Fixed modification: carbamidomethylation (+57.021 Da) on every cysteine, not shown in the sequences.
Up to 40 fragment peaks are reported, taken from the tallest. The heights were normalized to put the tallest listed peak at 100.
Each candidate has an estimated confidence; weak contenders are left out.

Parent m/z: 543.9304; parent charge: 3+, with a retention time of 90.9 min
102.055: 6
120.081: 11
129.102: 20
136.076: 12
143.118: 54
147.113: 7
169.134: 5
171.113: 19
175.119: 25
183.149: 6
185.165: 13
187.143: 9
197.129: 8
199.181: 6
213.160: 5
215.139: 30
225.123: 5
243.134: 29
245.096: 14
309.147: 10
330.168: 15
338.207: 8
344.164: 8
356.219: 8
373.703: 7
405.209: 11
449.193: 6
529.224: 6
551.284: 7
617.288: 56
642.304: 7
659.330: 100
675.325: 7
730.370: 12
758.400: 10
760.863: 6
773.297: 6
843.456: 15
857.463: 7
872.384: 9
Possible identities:
  GIEDNPM(ox)VVPLCNR | 0.99
Monoisotopic mass: 1628.7651 Da
Precursor error: +2.6 ppm
Matched intensity: 61%
Backbone bonds with an ion: 7 of 13
Protein: Valine--tRNA ligase (VARS1, P26640)
Neutral mass: 1628.769 Da
Explained peaks: y5 = 659.33; a2 = 143.12; internal IE-CO = 215.14; internal IE = 243.13; y1 = 175.12; b2 = 171.11; y5(2+) = 330.17; internal PM(ox) = 245.10; y6 = 758.40; b8 = 872.38; internal VP = 197.13; internal PM(ox)V = 344.16; y5-NH3 = 642.30; y9(2+) = 551.28; y7 = 857.46; immonium E = 102.06; y3 = 449.19; b5 = 529.22; internal VP-CO = 169.13; internal IE-H2O = 225.12

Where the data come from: The material is from Homo sapiens. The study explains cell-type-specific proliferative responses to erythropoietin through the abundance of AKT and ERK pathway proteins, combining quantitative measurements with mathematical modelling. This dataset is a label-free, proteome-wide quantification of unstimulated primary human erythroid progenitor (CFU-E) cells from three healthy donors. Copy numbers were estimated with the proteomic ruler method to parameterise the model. Conditions of this sample: strain: primary erythroid progenitor (CFU-E) cells; material: whole cell lysate; clinical group: healthy donor; treatment: unstimulated, growth factor deprived; method: label-free LC-MS/MS, Q Exactive. Proteins were subjected to digestion with trypsin. How were the ions fragmented? By HCD.